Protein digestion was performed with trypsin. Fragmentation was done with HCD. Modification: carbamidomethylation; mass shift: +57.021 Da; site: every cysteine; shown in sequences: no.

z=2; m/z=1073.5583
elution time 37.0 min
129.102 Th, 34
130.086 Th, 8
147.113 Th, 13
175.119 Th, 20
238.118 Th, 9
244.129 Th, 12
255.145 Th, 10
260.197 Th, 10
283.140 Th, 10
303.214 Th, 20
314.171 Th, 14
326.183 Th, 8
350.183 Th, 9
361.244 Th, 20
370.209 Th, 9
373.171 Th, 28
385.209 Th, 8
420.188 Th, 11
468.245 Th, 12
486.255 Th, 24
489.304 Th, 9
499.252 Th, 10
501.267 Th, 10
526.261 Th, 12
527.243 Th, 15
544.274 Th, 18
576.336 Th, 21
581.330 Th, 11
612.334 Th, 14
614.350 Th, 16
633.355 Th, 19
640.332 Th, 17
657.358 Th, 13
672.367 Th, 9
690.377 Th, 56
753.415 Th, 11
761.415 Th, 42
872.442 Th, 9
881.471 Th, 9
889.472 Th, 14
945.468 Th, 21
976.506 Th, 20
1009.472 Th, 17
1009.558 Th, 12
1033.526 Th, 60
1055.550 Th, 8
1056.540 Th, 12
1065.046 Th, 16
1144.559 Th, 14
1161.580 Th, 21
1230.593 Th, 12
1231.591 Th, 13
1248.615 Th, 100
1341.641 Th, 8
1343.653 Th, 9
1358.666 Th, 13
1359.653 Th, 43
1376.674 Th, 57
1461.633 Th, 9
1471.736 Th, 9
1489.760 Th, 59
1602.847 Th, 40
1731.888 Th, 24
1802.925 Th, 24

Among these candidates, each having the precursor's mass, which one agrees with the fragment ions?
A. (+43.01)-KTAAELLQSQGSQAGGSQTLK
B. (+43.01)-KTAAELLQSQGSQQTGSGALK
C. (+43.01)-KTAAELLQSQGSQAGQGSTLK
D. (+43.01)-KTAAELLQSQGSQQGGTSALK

Answer: A ((+43.01)-KTAAELLQSQGSQAGGSQTLK). Matched b and y ions per candidate: 20 for A, 16 for B, 18 for C and 17 for D.

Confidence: almost certain, 99%
Fragment assignments: 1248.615 [y(13)]; 1033.526 [y(11)]; 1489.760 [y(15)]; 1376.674 [y(14)]; 690.377 [y(7)]; 1359.653 [y(14)-NH3]; 761.415 [y(8)]; 1602.847 [y(16)]; 129.102 [y(1)-H2O]; 373.171 [internal TAAE]; 1731.888 [y(17)]; 1802.925 [y(18)]; 576.336 [y(5)]; 1161.580 [y(12)]; 361.244 [y(3)]; 976.506 [y(10)]; 633.355 [y(6)]; 544.274 [b(5)]; 640.332 [b(6)-NH3]; 1065.046 [precursor-NH3^2]; 527.243 [b(5)-NH3]; 889.472 [y(9)]; 1144.559 [y(12)-NH3]; 314.171 [internal AEL]; 657.358 [b(6)]; 1231.591 [y(13)-NH3]; 1358.666 [y(14)-H2O]; 147.113 [y(1)]; 526.261 [b(5)-H2O]; 244.129 [internal TAA]; 753.415 [b(7)-NH3]; 255.145 [b(2)-H2O]; 260.197 [y(2)]; 672.367 [y(7)-H2O]; 872.442 [y(9)-NH3]; 489.304 [y(4)]; 881.471 [b(8)-NH3]; 1471.736 [y(15)-H2O]; 326.183 [b(3)-H2O]; 130.086 [y(1)-NH3]; 385.209 [internal AAEL]